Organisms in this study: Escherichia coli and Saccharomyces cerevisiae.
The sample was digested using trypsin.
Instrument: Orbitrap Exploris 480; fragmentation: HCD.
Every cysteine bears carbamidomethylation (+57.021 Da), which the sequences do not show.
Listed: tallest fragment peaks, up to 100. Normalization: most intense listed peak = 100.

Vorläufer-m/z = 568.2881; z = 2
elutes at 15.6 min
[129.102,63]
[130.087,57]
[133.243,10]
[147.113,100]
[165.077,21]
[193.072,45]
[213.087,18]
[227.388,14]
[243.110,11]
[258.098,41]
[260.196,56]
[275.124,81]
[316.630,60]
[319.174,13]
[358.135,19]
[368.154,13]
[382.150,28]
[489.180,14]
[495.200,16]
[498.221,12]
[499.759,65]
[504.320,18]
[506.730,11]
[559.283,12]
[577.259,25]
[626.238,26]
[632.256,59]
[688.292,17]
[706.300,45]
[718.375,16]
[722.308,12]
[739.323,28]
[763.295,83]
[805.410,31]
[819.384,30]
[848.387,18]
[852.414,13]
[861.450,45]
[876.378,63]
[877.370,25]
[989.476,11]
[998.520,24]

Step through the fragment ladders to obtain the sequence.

Neutral mass 1134.562 Da (precursor m/z 568.2881, 2+).

y series (read from the C-terminus; start 19.018, water plus a proton):
y1 147.113: +128.095 = K
y2 260.196: +113.083 = L/I
y4 504.320: +244.124 = a mass that would fit F + P, or L/I + M
y(n) 861.450: +357.130 = a stretch of undetermined residues
y(n) 998.520: +137.070 = H
From the final y ion to the whole peptide (MH+): 137.05 = H

b series, N-terminal residue first, counted from a proton (1.007):
b2 275.124: +274.117 = tentatively H + H
b(n) 632.256: +357.132 = a stretch of undetermined residues
b(n) 763.295: +131.039 = M
b(n) 876.378: +113.083 = L/I
b(n) 989.476: +113.098 = L/I
Step from the last b ion to MH+ less water: 128.08 = K

What the steps support is HH[357.132 Da]MLLK; they leave the rest open. Leu and Ile weigh the same, so both are written L.

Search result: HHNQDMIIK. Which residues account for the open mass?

357.132 Da is NQD, whose residues add up to 357.128.
Total: 1134.560 Da calculated, 1134.562 Da from the precursor.

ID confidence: confident
Assigned peaks:
- 147.113: y1
- 260.196: y2
- 504.320: y4
- 861.450: y7
- 998.520: y8
- 499.759: y8^2+
- 275.124: b2
- 632.256: b5
- 316.630: b5^2+
- 763.295: b6
- 382.150: b6^2+
- 876.378: b7
- 989.476: b8
- 129.102: y1-H2O
- 130.087: y1-NH3
- 848.387: a7
- 559.283: p-H2O^2+
- 243.110: int NQ
- 358.135: int NQD
- 489.180: int NQDM